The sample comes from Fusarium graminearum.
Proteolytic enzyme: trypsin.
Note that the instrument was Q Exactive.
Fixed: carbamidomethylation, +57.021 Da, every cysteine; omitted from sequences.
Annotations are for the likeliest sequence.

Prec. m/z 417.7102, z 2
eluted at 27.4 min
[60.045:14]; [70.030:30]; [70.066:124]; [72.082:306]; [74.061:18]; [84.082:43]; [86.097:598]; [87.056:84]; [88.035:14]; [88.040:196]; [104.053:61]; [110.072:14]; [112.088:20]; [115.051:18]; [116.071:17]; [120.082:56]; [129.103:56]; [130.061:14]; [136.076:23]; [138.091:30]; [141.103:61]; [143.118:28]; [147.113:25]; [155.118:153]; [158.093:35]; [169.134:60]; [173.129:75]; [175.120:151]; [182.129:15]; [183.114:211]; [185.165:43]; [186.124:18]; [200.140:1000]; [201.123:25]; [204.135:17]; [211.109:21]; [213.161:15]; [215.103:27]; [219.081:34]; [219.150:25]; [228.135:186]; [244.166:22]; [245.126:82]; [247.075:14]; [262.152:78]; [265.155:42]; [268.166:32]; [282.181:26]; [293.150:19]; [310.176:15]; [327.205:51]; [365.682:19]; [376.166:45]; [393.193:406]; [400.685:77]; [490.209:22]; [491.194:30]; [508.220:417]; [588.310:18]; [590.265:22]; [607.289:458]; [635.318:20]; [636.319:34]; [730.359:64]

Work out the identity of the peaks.
y1 +R (175.120), y2 +S (262.152), y3 +M (393.193), y4 +D (508.220), y5 +V (607.289), b2 +NL (228.135), b3 +V (327.205), y1-NH3 (158.093), y2-NH3 (245.126), y3-NH3 (376.166), y4-H2O (490.209), y4-NH3 (491.194), y5-NH3 (590.265), b2-NH3 (211.109), b3-NH3 (310.176), a1 (87.056), a2 (200.140), LV-CO internal (185.165), LV internal (213.161), VD internal (215.103), MS internal (219.081), DM internal (247.075), imm. S (60.045), imm. V (72.082), imm. L/I (86.097), imm. D (88.040), imm. M (104.053), imm. R-NH3 (112.088)

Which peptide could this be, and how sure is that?
NLVDMSR
Posterior probability: 0.99

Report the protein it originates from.
Thioesterase domain-containing protein (FUG_LOCUS511814, A0A4E9EJC0, Gibberella zeae), residues 475 to 481.

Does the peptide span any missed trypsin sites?
The peptide contains none.